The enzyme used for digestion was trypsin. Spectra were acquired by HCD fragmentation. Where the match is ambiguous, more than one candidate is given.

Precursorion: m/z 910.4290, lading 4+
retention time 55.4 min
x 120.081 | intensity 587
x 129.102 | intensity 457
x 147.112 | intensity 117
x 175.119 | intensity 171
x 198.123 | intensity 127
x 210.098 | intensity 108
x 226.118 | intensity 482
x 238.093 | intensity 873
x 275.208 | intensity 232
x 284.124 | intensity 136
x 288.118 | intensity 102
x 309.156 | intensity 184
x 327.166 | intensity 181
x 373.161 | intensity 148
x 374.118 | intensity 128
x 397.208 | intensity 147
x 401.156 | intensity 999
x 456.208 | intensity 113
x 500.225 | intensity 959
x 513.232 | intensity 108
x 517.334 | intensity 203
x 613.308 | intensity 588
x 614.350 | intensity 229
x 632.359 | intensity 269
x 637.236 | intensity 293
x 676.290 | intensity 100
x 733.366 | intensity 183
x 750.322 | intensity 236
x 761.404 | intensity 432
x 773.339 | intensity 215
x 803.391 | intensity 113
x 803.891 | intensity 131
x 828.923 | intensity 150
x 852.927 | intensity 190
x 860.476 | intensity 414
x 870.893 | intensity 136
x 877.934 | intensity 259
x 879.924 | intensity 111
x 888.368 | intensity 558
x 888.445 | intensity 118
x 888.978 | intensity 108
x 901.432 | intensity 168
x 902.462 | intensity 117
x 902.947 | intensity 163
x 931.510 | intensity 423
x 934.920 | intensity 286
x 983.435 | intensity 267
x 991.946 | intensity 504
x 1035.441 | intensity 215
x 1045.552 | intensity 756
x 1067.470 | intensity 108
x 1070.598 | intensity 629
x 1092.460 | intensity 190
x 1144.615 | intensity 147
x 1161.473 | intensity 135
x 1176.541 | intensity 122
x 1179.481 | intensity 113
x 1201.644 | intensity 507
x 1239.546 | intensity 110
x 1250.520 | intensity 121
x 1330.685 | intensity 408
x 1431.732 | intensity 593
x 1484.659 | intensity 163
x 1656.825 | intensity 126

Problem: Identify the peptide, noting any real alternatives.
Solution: (carb)-GHYVLC(cam)DFGSATNKFQNPQTEGVNAVEDEIKK (prob. 99%)

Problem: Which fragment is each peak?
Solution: 401.156 -> b3, 500.225 -> b4, 238.093 -> b2, 1045.552 -> y9, 1431.732 -> y13, 613.308 -> b5, 120.081 -> imm(F), 888.368 -> b7, 1201.644 -> y11, 991.946 -> b17(2+), 226.118 -> internal-PQ, 129.102 -> y1-H2O, 761.404 -> y6, 931.510 -> y8, 860.476 -> y7, 1330.685 -> y12, 934.920 -> b16(2+), 632.359 -> y5, 983.435 -> b17-NH3(2+), 275.208 -> y2, 614.350 -> y5-H2O, 1035.441 -> b8, 773.339 -> b6, 517.334 -> y4, 1092.460 -> b9, 309.156 -> internal-PQT-H2O, 327.166 -> internal-PQT, 828.923 -> y15(2+), 373.161 -> a3, 1144.615 -> y10, 870.893 -> b15(2+), 1161.473 -> b10-H2O, 374.118 -> internal-EDE, 198.123 -> internal-PQ-CO, 1250.520 -> b11, 147.112 -> y1, 1179.481 -> b10, 456.208 -> internal-PQTE, 1239.546 -> b22-NH3(2+), 210.098 -> a2, 513.232 -> internal-PQTEG, 288.118 -> internal-TEG, 676.290 -> b12(2+)

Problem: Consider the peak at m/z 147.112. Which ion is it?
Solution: The peak at m/z 147.112 comes from y1, that is, the last residue (K), charge 1+.

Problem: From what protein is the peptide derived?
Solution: AP2-associated protein kinase 1 (AAK1, Q2M2I8), residues 188 to 219.